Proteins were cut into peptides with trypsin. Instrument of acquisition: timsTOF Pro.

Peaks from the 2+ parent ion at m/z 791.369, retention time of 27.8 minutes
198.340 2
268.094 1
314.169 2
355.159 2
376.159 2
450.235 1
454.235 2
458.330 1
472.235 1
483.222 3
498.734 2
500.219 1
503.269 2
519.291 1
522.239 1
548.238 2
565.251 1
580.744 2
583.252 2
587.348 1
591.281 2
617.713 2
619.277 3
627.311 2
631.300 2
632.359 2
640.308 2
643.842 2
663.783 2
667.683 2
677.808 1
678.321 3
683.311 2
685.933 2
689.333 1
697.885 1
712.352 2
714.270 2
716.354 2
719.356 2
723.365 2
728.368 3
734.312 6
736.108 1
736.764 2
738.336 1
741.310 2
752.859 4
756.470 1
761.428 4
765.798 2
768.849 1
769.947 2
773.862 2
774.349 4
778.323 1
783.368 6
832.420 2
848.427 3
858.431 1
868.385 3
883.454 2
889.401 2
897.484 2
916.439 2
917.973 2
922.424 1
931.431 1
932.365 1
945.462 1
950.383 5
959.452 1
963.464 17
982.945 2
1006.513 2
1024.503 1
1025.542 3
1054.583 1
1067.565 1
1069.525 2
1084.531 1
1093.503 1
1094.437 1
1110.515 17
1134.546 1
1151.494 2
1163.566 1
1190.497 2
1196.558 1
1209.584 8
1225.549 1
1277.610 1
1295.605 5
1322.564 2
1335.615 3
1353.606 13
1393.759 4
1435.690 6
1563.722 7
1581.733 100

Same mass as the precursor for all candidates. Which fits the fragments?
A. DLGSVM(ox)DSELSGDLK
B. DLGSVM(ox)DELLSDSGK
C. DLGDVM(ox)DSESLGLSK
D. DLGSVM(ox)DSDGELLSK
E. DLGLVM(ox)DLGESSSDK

DLGSVM(ox)DSELSGDLK, candidate A.

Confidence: very strong, 99%
Assignments: 632.36 (y6), 848.43 (y8 +SE), 963.46 (y9 +D), 1110.52 (y10 +M(ox)), 1209.58 (y11 +V), 1353.61 (y13 +GS), 472.24 (b5), 619.28 (b6 +M(ox)), 734.31 (b7 +D), 950.38 (b9 +SE), 1322.56 (b13), 945.46 (y9-H2O), 1335.62 (y13-H2O), 355.16 (b4-H2O), 454.24 (b5-H2O), 932.37 (b9-H2O), 591.28 (a6), 1581.73 (p)